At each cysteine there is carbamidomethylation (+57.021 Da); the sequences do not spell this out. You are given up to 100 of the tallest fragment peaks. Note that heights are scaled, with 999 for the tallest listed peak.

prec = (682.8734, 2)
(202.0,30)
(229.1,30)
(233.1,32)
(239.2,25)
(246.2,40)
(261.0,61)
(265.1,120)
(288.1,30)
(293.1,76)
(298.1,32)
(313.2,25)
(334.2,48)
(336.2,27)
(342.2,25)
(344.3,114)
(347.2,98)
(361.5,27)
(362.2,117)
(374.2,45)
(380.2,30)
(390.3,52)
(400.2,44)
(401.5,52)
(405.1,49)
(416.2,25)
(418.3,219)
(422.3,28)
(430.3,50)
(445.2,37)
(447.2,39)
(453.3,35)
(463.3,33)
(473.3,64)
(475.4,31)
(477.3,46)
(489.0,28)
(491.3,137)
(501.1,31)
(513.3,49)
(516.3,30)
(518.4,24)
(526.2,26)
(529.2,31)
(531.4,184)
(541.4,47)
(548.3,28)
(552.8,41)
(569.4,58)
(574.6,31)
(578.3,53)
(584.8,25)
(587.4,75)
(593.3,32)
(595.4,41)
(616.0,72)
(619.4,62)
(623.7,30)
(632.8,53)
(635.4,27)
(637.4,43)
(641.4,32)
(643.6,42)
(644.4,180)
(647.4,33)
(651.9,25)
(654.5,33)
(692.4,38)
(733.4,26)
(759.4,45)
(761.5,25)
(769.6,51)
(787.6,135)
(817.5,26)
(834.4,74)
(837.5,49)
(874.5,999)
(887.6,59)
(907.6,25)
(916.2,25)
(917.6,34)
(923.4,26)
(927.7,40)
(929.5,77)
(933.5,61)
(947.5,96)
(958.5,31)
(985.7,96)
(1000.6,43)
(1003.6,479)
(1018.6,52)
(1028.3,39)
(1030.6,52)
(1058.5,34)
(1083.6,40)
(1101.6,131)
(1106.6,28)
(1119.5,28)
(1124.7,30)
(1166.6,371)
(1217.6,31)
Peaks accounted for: 246.2 y2+ +VK | 347.2 y3+ +T | 418.3 y4+ +A | 531.4 y5+ +I | 644.4 y6+ +L | 787.6 y7+ +E[+14.0157] | 874.5 y8+ +S | 1003.6 y9+ +E | 1166.6 y10+ +Y | 362.2 b3+ +TPY | 491.3 b4+ +E | 578.3 b5+ +S | 834.4 b7+ +E[+14.0157]L | 947.5 b8+ +I | 1119.5 b10+ +AT | 400.2 y4-H2O+ | 769.6 y7-H2O+ | 985.7 y9-H2O+ | 344.3 b3-H2O+ | 473.3 b4-H2O+ | 929.5 b8-H2O+ | 1000.6 b9-H2O+ | 1101.6 b10-H2O+ | 334.2 a3+ | 463.3 a4+
Potential peptides:
- TPYESE[+14.0157]LIATVK (confidence 90%)
Modified residues: methylation on E6; Chemical formula: C62H101N13O21; Calculated mass: 1363.7235 Da; Error: +6.4 ppm; Matched intensity: 57%; Bond coverage: 9 of 11; Measured neutral mass: 1363.732 Da; Order not shown by the fragments: T1-P2, V11-K12

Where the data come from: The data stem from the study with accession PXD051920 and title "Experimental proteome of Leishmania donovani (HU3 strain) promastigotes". Sample from Leishmania donovani. The sample: strain: HU3; material: promastigote cells; time: mid-logarithmic growth phase; medium: RPMI with 10% fetal bovine serum and hemin. Digested with trypsin. Recorded on LTQ Orbitrap Velos. Fragment m/z values are accurate only to about 0.5.